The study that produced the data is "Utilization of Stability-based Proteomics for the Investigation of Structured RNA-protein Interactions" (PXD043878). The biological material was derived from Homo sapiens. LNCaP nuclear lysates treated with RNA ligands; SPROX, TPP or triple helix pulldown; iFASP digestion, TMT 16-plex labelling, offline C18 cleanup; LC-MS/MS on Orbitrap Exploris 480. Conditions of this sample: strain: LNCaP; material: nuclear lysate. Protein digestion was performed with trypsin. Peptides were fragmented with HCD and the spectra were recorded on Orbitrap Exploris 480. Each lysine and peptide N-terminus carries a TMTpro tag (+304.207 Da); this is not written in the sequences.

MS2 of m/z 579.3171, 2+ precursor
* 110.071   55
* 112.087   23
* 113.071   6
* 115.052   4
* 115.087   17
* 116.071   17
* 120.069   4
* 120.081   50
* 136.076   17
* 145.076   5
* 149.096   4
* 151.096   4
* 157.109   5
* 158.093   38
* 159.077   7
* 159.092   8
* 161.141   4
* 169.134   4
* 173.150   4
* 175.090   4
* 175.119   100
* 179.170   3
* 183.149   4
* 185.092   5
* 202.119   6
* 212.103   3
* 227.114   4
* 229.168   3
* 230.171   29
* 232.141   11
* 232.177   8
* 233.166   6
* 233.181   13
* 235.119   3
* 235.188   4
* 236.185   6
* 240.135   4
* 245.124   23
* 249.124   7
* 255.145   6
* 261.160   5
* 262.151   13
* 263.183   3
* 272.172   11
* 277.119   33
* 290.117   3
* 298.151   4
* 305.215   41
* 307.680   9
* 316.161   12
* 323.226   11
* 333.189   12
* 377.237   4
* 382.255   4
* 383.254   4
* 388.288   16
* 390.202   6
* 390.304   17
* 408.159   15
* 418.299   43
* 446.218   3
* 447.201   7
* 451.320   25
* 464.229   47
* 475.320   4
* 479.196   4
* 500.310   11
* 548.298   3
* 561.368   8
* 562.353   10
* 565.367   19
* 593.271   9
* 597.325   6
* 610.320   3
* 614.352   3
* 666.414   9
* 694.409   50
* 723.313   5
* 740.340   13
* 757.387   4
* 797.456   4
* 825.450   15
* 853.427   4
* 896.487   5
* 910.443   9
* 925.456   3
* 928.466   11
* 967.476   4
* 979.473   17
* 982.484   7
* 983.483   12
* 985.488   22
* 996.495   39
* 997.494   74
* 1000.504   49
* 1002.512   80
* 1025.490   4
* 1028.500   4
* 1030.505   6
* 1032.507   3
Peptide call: LFEMASR
Certainty: 0.99
Modifications: only the fixed ones; Formula: C45[13C]7H85N11[15N]2O14S; Calculated mass: 1156.6235 Da; Precursor mass error: -3.3 ppm; Bonds covered: 6 of 6; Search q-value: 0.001; Precursor neutral mass: 1156.620 Da; Order taken from the database: none
Assignments: 112.087 [imm R-NH3], 120.081 [imm F], 157.109 [y1-H2O], 158.093 [y1-NH3], 175.119 [y1], 245.124 [y2-NH3], 262.151 [y2], 290.117 [int(MAS)], 305.215 [tag ion], 316.161 [y3-NH3], 333.189 [y3], 390.304 [a1], 408.159 [int(FEM)], 418.299 [b1], 446.218 [y4-H2O], 447.201 [y4-NH3], 464.229 [y4], 479.196 [int(FEMA)], 565.367 [b2], 593.271 [y5], 666.414 [a3], 694.409 [b3], 723.313 [y6-NH3], 740.340 [y6], 797.456 [a4], 825.450 [b4], 896.487 [b5]